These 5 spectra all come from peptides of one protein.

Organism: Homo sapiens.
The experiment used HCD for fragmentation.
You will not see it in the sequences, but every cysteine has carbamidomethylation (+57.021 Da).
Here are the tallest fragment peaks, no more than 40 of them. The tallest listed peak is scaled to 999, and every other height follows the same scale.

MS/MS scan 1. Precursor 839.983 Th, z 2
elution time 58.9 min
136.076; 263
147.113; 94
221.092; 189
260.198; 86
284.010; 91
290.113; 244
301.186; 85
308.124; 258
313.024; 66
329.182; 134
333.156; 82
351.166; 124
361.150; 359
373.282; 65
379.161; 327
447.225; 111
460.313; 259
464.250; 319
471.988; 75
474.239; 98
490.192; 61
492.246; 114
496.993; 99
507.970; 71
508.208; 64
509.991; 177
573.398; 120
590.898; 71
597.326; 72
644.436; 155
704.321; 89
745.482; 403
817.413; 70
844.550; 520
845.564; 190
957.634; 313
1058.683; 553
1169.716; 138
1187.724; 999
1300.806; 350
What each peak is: 136.076 -> Y immonium, 147.113 -> y1, 221.092 -> b2, 260.198 -> y2, 290.113 -> b3-H2O, 308.124 -> b3, 329.182 -> GSAI internal, 351.166 -> a4, 361.150 -> b4-H2O, 373.282 -> y3, 379.161 -> b4, 460.313 -> y4, 464.250 -> a5, 474.239 -> b5-H2O, 492.246 -> b5, 573.398 -> y5, 644.436 -> y6, 704.321 -> b7-H2O, 745.482 -> y7, 817.413 -> b8-H2O, 844.550 -> y8, 957.634 -> y9, 1058.683 -> y10, 1169.716 -> y11-H2O, 1187.724 -> y11, 1300.806 -> y12
Possible identities: {"YGSAIETLVTAISLIK": "high"}

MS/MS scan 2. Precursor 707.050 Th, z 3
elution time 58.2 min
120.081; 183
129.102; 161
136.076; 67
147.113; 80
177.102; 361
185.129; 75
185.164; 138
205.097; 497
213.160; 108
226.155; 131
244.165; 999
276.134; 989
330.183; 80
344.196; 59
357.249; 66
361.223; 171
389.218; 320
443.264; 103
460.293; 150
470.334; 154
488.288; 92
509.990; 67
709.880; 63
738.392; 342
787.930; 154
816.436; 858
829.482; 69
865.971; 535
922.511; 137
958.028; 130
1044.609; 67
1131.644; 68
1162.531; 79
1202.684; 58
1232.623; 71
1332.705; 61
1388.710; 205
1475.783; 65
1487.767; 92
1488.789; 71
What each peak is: 120.081 -> F immonium, 177.102 -> a2, 185.129 -> AL internal, 185.164 -> LV-CO internal, 205.097 -> b2, 213.160 -> LV internal, 276.134 -> b3, 361.223 -> a4, 389.218 -> b4, 460.293 -> a5, 488.288 -> b5, 709.880 -> b15++, 738.392 -> y14++, 787.930 -> y15++, 816.436 -> y16++, 829.482 -> y7, 865.971 -> y17++, 922.511 -> y18++, 958.028 -> y19++, 1044.609 -> y9, 1131.644 -> y10, 1202.684 -> y11, 1475.783 -> y14
Possible identities: {"GFALVGVGSEASSKKLMDLLP": "fairly high"}

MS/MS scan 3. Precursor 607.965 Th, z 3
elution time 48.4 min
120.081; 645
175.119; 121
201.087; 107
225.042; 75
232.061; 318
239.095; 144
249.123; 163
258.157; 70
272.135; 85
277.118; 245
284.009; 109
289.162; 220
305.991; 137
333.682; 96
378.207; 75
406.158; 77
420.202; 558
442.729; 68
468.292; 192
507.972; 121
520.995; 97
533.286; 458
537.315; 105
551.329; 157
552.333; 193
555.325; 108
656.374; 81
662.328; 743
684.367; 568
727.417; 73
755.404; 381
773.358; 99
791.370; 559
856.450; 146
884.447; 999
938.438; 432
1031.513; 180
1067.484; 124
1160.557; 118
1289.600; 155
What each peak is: 120.081 -> F immonium, 175.119 -> y1, 201.087 -> EA internal, 249.123 -> EF-CO internal, 258.157 -> b2, 272.135 -> y2-NH3, 277.118 -> EF internal, 289.162 -> y2, 333.682 -> b6-H2O++, 378.207 -> b7++, 406.158 -> EFE internal, 420.202 -> y3, 442.729 -> b8++, 468.292 -> b4, 533.286 -> y4, 537.315 -> b5-H2O, 555.325 -> b5, 656.374 -> a6, 662.328 -> y5, 684.367 -> b6, 755.404 -> b7, 773.358 -> y6-H2O, 791.370 -> y6, 856.450 -> a8, 884.447 -> b8, 938.438 -> y7, 1031.513 -> b9, 1067.484 -> y8, 1160.557 -> b10, 1289.600 -> b11
Possible identities: {"RTPLSEAEFEEIMNR": "high"}

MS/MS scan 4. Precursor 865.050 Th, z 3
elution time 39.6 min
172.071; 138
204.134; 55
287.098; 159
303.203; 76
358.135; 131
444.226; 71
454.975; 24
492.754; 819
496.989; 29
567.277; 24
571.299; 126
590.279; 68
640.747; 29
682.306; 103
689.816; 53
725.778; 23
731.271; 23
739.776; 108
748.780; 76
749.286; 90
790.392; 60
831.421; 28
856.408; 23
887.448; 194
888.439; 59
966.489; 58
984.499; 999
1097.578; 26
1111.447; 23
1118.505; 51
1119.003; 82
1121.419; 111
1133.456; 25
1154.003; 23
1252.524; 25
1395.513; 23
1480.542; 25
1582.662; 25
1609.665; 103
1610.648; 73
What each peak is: 172.071 -> b2, 204.134 -> y2, 287.098 -> b3, 303.203 -> y3, 358.135 -> b4, 444.226 -> y9++, 492.754 -> y10++, 567.277 -> PPTVGD internal, 590.279 -> y6, 640.747 -> b11++, 739.776 -> b13-H2O++, 748.780 -> b13++, 749.286 -> b13++ isotope, 790.392 -> y8, 887.448 -> y9, 966.489 -> y10-H2O, 984.499 -> y10, 1097.578 -> y11, 1118.505 -> y20++, 1119.003 -> y20++ isotope, 1133.456 -> b10, 1395.513 -> b12
Possible identities: {"NGDAPEDRDYM(+15.99)DTLPPTVGDDVGK": "high"}

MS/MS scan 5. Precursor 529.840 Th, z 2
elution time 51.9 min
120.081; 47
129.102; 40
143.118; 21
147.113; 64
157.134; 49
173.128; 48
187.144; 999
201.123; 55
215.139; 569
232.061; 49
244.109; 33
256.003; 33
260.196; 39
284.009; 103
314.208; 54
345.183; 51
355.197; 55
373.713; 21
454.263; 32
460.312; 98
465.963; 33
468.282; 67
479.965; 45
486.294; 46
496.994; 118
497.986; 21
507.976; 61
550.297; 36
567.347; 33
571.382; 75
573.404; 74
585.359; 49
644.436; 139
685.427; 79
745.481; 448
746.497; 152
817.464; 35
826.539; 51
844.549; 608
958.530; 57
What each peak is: 129.102 -> y1-H2O, 147.113 -> y1, 173.128 -> VT-CO internal, 187.144 -> a2, 201.123 -> VT internal, 215.139 -> b2, 260.196 -> y2, 314.208 -> b3, 460.312 -> y4, 468.282 -> b5-H2O, 486.294 -> b5, 573.404 -> y5, 644.436 -> y6, 745.481 -> y7, 826.539 -> y8-H2O, 844.549 -> y8
Possible identities: {"TLVTAISLIK": "fairly high"}

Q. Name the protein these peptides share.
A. Cleavage and polyadenylation specificity factor subunit 6 (CPSF6, Q16630).

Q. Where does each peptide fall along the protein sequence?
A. NGDAPEDRDYMDTLPPTVGDDVGK (43-66), GFALVGVGSEASSKKLMDLLP (125-145), RTPLSEAEFEEIMNR (406-420), YGSAIETLVTAISLIK (441-456), TLVTAISLIK (447-456).

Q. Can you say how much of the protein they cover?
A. In residues: 76 of 551, or 14%.